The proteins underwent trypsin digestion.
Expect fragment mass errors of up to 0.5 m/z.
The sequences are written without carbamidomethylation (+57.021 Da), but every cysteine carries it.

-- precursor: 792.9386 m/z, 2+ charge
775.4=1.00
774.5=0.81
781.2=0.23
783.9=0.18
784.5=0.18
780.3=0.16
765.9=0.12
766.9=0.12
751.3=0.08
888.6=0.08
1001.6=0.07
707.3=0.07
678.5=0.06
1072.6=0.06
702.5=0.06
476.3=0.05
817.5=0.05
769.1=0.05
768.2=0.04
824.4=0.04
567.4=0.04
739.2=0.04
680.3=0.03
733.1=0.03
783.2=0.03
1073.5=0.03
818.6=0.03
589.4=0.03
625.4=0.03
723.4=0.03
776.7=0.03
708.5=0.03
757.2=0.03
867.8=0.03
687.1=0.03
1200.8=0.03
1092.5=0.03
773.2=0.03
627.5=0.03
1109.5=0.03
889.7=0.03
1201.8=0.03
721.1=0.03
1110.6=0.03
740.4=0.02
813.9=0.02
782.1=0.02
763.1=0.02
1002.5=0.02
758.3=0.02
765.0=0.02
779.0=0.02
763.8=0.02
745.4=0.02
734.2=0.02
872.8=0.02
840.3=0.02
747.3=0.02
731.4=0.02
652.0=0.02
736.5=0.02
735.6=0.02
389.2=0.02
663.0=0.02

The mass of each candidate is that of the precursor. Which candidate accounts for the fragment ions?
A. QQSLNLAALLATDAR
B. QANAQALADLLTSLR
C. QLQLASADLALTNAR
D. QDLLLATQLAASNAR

B, which is QANAQALADLLTSLR. Matched b and y fragment ions: 0 for A, 10 for B, 1 for C and 3 for D.

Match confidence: 99%
Fragment ions:
m/z 476.3: y4
m/z 567.4: b6-NH3
m/z 589.4: y5
m/z 680.3: b7-NH3
m/z 702.5: y6
m/z 783.9: prec-H2O²⁺
m/z 817.5: y7
m/z 818.6: y7 13C
m/z 888.6: y8
m/z 889.7: y8 13C
m/z 1001.6: y9
m/z 1002.5: y9 13C
m/z 1072.6: y10
m/z 1073.5: y10 13C
m/z 1200.8: y11
m/z 1201.8: y11 13C